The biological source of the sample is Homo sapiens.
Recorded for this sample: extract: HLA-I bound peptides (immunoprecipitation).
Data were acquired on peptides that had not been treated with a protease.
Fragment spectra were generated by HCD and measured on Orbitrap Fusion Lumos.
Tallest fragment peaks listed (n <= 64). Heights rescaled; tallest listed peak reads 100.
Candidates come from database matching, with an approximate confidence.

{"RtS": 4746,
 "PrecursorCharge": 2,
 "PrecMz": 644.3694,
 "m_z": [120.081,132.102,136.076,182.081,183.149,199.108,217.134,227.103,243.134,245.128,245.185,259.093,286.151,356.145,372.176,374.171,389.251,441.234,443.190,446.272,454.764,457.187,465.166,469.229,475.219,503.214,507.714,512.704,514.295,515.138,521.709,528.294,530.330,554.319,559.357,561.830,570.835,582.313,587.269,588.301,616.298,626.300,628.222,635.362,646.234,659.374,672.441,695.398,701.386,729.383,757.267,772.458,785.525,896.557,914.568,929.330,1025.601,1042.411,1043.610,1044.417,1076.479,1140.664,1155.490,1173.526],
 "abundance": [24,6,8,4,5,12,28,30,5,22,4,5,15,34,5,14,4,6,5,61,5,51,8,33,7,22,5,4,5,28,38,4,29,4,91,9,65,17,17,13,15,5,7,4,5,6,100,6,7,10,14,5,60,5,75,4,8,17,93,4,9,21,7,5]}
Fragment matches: 132.10 = y1; 389.25 = y3; 446.27 = y4; 559.36 = y5; 672.44 = y6; 785.53 = y7; 914.57 = y8; 1043.61 = y9; 1140.66 = y10; 570.84 = y10^2; 245.13 = b2; 374.17 = b3; 503.21 = b4; 616.30 = b5; 729.38 = b6; 528.29 = b9^2; 896.56 = y8-H2O; 1025.60 = y9-H2O; 561.83 = y10-H2O^2; 217.13 = a2; 475.22 = a4; 588.30 = a5; 701.39 = a6; 635.36 = p-H2O^2; 199.11 = int PE-CO; 227.10 = int PE; 243.13 = int EL; 259.09 = int EE; 356.15 = int PEE; 372.18 = int EEL; 469.23 = int PEEL; 582.31 = int PEELI; 695.40 = int PEELII; 120.08 = Imm-F
Top hit: FPEELIIGRTI
Match confidence: 0.99
Modified residues: none; Formula: C60H98N14O17; Monoisotopic mass: 1286.7234 Da; Error: +0.6 ppm; Protein's organism: Homo sapiens; Neutral mass: 1286.724 Da; Residues whose order the peaks leave open: none